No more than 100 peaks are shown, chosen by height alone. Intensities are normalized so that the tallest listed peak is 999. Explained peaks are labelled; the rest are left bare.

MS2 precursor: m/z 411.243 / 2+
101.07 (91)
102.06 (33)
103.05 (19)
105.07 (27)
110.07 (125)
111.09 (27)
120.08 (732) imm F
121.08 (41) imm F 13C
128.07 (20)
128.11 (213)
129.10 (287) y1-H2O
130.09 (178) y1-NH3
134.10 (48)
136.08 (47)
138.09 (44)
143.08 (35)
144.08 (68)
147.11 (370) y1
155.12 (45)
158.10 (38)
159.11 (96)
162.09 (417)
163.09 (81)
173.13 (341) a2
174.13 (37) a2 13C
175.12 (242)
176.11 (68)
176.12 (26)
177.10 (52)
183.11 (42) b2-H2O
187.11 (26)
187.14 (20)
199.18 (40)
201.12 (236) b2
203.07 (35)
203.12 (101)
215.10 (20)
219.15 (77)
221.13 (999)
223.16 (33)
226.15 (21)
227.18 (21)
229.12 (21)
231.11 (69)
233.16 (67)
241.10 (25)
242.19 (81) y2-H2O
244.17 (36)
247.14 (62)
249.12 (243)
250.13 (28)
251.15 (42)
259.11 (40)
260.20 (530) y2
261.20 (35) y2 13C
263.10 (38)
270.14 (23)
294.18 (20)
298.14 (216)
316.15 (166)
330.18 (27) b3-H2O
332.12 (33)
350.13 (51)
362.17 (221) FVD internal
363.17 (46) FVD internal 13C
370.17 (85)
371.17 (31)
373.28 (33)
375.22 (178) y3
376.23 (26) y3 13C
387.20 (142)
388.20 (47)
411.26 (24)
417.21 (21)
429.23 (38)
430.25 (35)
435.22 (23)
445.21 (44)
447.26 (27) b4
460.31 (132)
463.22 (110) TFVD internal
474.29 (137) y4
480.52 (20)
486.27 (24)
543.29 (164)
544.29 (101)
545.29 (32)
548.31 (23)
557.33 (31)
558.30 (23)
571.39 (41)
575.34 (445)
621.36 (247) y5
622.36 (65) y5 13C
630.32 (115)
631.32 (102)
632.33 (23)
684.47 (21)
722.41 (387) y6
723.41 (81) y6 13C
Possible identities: {"VTFVDLK": "99%"}
Modifications: none | Theoretical neutral mass: 820.4695 Da | Intensity explained: 42% | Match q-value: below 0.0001 | Source protein: LD40489p (SF2, Q9V3W7) | Taxon: Drosophila melanogaster | Observed mass: 820.471 Da | Order not shown by the fragments: none

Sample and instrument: The specimen is from Drosophila melanogaster. Digest: trypsin. Instrument used: Q Exactive. Fragmentation used: HCD.